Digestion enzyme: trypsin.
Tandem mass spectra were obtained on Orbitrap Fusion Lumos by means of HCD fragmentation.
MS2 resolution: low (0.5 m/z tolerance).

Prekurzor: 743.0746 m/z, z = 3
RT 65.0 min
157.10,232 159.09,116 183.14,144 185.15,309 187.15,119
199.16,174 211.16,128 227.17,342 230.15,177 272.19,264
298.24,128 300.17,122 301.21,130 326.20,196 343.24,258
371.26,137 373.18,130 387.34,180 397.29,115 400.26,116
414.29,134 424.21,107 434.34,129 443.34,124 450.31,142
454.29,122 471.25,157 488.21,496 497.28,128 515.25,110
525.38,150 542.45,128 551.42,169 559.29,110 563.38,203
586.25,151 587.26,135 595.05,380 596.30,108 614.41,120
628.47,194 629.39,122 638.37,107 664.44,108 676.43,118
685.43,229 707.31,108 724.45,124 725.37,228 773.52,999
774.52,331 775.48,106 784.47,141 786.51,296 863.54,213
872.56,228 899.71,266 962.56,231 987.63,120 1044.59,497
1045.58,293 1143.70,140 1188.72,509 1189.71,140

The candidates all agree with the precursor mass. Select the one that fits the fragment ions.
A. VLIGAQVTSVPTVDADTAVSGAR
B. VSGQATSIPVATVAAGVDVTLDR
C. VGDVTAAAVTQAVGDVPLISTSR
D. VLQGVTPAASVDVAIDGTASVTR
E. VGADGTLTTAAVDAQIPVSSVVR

(C)

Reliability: 99%
Fragment matches: 450.31 = y4 | 563.38 = y5 | 676.43 = y6 | 773.52 = y7 | 387.34 = y7++ | 872.56 = y8 | 987.63 = y9 | 1044.59 = y10 | 1143.70 = y11 | 272.19 = b3 | 371.26 = b4 | 614.41 = b7 | 685.43 = b8 | 784.47 = b9 | 454.29 = b5-H2O | 157.10 = b2 or y1-H2O | 343.24 = a4 or b8++ | 774.52 = y7 M+1 | 1045.58 = y10 M+1